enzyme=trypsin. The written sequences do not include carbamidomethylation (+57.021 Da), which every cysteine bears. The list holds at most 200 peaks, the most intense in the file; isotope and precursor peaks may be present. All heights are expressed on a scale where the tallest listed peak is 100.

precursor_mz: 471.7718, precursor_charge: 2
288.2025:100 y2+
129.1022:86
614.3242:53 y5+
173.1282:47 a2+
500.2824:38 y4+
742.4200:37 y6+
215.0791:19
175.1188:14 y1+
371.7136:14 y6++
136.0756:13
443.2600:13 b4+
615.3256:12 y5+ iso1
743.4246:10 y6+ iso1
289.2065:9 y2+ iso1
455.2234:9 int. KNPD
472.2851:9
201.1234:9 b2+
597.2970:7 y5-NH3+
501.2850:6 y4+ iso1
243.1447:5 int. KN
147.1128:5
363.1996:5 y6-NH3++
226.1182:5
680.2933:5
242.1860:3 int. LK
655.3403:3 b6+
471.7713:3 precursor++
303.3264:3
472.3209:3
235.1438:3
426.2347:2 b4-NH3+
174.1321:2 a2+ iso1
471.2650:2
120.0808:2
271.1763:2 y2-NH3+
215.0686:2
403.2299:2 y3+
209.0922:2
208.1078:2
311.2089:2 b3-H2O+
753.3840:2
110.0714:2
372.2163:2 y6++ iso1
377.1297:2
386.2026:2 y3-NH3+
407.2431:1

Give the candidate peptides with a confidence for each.
SLKNPDLR, 99%

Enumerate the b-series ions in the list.
b2, b4 and b6.

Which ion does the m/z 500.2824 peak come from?
m/z: 500.2824 | Ion: y4+ | Description: the last 4 residues (PDLR), charge 1+

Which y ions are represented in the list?
y1, y2, y3, y4, y5 and y6.